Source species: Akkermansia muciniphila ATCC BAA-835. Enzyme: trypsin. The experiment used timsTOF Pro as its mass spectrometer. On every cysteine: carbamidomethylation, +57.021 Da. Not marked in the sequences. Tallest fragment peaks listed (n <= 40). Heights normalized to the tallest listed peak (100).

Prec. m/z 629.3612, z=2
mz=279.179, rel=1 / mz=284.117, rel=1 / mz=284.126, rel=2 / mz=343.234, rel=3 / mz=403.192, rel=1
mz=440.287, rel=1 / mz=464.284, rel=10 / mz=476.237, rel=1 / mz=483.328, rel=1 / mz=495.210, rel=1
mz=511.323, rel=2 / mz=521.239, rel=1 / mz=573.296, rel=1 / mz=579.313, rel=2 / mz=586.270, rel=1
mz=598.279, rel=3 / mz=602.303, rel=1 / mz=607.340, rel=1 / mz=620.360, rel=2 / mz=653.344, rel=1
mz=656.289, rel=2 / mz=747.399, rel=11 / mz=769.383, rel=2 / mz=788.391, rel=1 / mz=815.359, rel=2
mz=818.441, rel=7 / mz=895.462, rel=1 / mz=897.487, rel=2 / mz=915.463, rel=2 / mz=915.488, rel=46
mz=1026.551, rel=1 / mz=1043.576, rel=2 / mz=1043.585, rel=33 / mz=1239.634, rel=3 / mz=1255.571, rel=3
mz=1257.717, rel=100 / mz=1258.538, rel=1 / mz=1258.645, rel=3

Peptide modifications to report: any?
None.

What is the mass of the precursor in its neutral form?
From (m/z − 1.00728) × 2 we get 1256.708 Da.

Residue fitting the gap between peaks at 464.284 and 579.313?
The gap comes to 115.029. The residue that fits is aspartate (D), residue mass 115.027.

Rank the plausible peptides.
#1 TLKPAPADFGIK | 99%

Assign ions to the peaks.
y4 464.284, y5 579.313, y7 747.399, y8 818.441, y9 915.488, y10 1043.585, b3 343.234, b4 440.287, b5 511.323, y9-H2O 897.487, y10-NH3 1026.551, a5 483.328, parent-H2O++ 620.360, parent 1257.717

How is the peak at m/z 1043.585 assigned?
The peak at m/z 1043.585 is y10: the last 10 residues (KPAPADFGIK), charge 1+.